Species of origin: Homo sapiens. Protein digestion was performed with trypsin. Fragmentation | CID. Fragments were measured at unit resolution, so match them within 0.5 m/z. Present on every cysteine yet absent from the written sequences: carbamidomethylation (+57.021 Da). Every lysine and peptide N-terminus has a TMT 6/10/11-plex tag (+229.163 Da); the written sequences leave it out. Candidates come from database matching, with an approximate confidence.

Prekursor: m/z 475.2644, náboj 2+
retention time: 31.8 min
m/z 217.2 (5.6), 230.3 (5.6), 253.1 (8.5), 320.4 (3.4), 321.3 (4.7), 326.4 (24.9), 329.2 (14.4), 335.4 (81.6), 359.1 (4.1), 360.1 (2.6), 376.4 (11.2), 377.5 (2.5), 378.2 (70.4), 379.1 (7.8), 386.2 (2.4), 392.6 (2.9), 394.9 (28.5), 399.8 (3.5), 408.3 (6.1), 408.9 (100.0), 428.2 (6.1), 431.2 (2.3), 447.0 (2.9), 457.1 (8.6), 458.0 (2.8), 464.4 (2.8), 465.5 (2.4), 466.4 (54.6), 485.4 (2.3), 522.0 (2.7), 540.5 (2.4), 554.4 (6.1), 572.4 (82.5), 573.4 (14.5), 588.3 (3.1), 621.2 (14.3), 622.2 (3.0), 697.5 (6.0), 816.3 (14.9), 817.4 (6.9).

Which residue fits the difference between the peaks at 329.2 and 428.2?
The gap comes to 99.0. The residue that fits is valine (V), residue mass 99.1.

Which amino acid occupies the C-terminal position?
Aspartate (D)

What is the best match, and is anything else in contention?
VVGSPFD [0.98]

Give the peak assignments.
| m/z | ion |
|---|---|
| 378.2 | y3 |
| 621.2 | y6 |
| 329.2 | b1 |
| 428.2 | b2 |
| 572.4 | b4 |
| 816.3 | b6 |
| 554.4 | b4-H2O |
| 457.1 | a3 |
| 466.4 | parent-H2O^2 |
| 379.1 | y3 iso1 |
| 573.4 | b4 iso1 |
| 622.2 | y6 iso1 |
| 817.4 | b6 iso1 |

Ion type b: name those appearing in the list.
b1, b2, b4 and b6.